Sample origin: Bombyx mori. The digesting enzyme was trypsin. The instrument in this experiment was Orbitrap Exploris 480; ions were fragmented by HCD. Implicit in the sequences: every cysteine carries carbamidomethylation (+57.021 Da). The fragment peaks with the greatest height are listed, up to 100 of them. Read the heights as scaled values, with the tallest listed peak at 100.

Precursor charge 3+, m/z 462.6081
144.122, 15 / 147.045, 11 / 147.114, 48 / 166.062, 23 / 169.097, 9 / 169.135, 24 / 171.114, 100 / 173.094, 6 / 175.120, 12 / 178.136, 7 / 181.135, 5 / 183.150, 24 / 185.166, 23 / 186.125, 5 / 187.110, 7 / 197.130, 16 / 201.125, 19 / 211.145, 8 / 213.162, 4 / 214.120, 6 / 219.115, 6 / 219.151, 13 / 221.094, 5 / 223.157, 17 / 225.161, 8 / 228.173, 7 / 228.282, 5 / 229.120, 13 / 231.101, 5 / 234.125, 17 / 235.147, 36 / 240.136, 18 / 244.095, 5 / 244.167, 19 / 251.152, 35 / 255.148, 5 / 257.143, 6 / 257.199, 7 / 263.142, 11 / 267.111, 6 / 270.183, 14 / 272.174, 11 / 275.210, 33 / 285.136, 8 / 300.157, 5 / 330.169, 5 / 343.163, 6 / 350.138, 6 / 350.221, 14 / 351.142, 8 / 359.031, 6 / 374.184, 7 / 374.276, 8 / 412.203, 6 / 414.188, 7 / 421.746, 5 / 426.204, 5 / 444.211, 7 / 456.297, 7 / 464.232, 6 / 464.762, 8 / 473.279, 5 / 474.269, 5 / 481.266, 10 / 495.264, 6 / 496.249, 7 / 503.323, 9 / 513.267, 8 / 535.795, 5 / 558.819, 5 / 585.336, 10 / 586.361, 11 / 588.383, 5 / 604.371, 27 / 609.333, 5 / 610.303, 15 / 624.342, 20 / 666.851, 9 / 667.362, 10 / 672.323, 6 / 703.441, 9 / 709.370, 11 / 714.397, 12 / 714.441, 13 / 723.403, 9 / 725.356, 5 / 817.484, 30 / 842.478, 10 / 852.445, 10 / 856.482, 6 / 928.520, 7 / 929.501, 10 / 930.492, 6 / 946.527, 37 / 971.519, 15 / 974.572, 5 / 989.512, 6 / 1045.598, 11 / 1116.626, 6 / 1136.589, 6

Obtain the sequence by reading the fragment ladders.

The neutral mass calculated from the precursor m/z 462.6081 and charge 3+ is 1384.802 Da.

y series, C-terminal end first, starting from the mass of water plus a proton (19.018):
y1 147.114: +128.096 = K
y2 275.210: +128.096 = K
y3 374.276: +99.066 = V
y4 503.323: +129.047 = E
y5 604.371: +101.048 = T
y6 703.441: +99.070 = V
y7 817.484: +114.043 = N
y8 946.527: +129.043 = E
y9 1045.598: +99.071 = V
y10 1116.626: +71.028 = A
Step from the final y ion to the whole peptide (MH+): 269.18 = maybe L/I + R; order not shown

b series | from N-terminus | start H+ (1.007):
b2 171.114: +170.107 = maybe A + V, or G + L/I; order not shown
b3 270.183: +99.069 = V

Combined: <170.107>VAVENVTEVKK. These steps give only the mass of each gap.

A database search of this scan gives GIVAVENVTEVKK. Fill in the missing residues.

Gap 170.107 -> GI (170.106)
The peptide's calculated mass is 1384.793 Da.

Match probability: 99%
Annotation:
  147.114 y1
  171.114 b2
  257.199 y2-H2O
  270.183 b3
  275.210 y2
  300.157 AVE internal
  330.169 VTE internal
  343.163 VEN internal
  374.276 y3
  444.211 ENVT internal
  464.762 y8-H2O²⁺
  503.323 y4
  558.819 y10²⁺
  586.361 y5-H2O
  604.371 y5
  703.441 y6
  817.484 y7
  928.520 y8-H2O
  929.501 y8-NH3
  946.527 y8
  1045.598 y9
  1116.626 y10